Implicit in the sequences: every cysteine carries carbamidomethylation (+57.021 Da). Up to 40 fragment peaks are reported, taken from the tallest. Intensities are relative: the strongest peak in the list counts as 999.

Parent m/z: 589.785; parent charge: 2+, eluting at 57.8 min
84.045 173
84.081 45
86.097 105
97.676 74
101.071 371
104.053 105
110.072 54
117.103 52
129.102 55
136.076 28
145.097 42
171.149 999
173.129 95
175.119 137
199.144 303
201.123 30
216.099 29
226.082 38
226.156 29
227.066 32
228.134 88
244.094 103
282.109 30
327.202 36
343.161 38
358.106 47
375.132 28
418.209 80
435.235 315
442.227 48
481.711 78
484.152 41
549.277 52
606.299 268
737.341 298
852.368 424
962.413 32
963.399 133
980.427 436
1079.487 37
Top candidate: VVQDMGNPYR (near certain)
PTMs: none
Molecular formula: C50H79N15O16S
Bonds covered: 8 of 9
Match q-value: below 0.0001
Protein match: Uncharacterized protein (LtaPh_3026500, A0A640KMQ3)
Protein positions: 478-487
Precursor neutral mass: 1177.555 Da
Order not fixed by the main ion series: P8-Y9
Peaks accounted for:
| m/z | ion |
|---|---|
| 175.119 | y1 |
| 435.235 | y3 |
| 549.277 | y4 |
| 606.299 | y5 |
| 737.341 | y6 |
| 852.368 | y7 |
| 980.427 | y8 |
| 1079.487 | y9 |
| 199.144 | b2 |
| 327.202 | b3 |
| 442.227 | b4 |
| 418.209 | y3-NH3 |
| 962.413 | y8-H2O |
| 963.399 | y8-NH3 |
| 481.711 | y8-H2O(2+) |
| 171.149 | a2 |
| 216.099 | QD-CO internal |
| 228.134 | VQ internal |
| 244.094 | QD internal |
| 343.161 | VQD internal |
| 375.132 | QDM internal |
| 84.045 | immonium Q-NH3 |
| 101.071 | immonium Q |
| 104.053 | immonium M |
| 136.076 | immonium Y |

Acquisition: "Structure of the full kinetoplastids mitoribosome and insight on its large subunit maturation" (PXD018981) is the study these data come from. The study's record names Leishmania tarentolae and Trypanosoma cruzi cruzi. Digestion: trypsin. The mass spectrometer used was Q Exactive, with HCD as the fragmentation method.